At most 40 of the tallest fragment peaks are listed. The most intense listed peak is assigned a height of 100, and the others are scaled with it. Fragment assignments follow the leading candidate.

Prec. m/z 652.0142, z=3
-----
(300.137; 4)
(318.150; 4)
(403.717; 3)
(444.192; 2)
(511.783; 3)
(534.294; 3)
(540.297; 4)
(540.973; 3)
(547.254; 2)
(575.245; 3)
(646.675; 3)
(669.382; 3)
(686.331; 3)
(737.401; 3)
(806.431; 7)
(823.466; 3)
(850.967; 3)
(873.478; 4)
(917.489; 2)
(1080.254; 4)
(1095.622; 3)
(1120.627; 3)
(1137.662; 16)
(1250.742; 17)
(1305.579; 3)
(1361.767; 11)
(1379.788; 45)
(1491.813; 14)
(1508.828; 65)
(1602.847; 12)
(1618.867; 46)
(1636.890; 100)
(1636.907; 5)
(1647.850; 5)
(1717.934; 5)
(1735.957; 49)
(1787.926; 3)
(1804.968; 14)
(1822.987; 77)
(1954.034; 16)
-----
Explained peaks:
m/z 300.137: b3-H2O
m/z 318.150: b3
m/z 547.254: a5
m/z 575.245: b5
m/z 669.382: y5-NH3
m/z 806.431: y6-NH3
m/z 823.466: y6
m/z 1120.627: y9-NH3
m/z 1137.662: y9
m/z 1250.742: y10
m/z 1361.767: y11-H2O
m/z 1379.788: y11
m/z 1491.813: y12-NH3
m/z 1508.828: y12
m/z 1618.867: y13-H2O
m/z 1636.890: y13
m/z 1717.934: y14-H2O
m/z 1735.957: y14
m/z 1804.968: y15-H2O
m/z 1822.987: y15
m/z 1954.034: parent
Possible peptides: {"MSVQEEIVSKHNQLRR": "99%"}
Modified residues: none
Elemental formula: C81H140N28O26S
Theoretical neutral mass: 1953.0214 Da
Share of listed intensity explained: 88%
Bond coverage: 8 of 15
From protein: Cysteine-rich secretory protein 1 (Crisp1, Q03401)
Order not fixed by the main ion series: V8-K10, H11-R16

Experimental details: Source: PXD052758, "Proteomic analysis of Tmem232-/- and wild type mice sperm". The sample material stems from Mus musculus. Conditions of this sample: material: sperm from caudal epididymis; time: 8 weeks old; multiplexed genotypes: Tmem232 knockout and wild type. Protease: trypsin. Spectra were acquired on timsTOF Pro. Peaks come from MaxQuant's processed lists, in which most multiply charged fragments are given as 1+.